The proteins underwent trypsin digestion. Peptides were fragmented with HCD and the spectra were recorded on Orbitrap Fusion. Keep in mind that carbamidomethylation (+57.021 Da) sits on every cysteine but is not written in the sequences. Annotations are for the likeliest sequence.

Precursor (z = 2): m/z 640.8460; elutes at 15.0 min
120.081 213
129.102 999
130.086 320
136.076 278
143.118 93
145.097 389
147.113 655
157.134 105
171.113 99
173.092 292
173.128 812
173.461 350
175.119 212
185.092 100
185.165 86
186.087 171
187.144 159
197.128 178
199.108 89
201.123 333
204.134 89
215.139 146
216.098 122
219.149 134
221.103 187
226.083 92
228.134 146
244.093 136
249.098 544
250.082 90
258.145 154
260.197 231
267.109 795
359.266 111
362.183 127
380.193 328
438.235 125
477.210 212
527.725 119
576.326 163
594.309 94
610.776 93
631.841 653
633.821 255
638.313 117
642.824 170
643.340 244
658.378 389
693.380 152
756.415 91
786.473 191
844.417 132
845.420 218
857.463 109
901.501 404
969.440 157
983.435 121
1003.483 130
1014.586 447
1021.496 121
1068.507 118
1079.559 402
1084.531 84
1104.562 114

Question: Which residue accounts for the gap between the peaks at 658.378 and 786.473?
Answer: The gap comes to 128.095. The residue that fits is lysine (K), residue mass 128.095.

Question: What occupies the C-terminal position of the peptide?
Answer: That is lysine (K).

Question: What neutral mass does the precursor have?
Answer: 1279.677 Da, obtained as 2 × (m/z − 1.00728).

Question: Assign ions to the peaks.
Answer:
147.113  y1
260.197  y2
359.266  y3
658.378  y6
786.473  y7
901.501  y8
1014.586  y9
576.326  y10²⁺
267.109  b2
380.193  b3
1021.496  b9
129.102  y1-H2O
130.086  y1-NH3
249.098  b2-H2O
362.183  b3-H2O
477.210  b4-H2O
1003.483  b9-H2O
631.841  precursor-H2O²⁺

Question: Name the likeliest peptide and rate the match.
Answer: EHIDKPSDVLK [high, 99%]

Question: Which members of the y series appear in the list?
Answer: y1, y2, y3, y6, y7, y8, y9 and y10.

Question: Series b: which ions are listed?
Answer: b2, b3 and b9.

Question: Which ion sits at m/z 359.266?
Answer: The peak at m/z 359.266 is the ion y3, which here means the last 3 residues (VLK), charge 1+.

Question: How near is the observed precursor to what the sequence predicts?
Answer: Computed m/z 640.8459, giving +0.2 ppm error.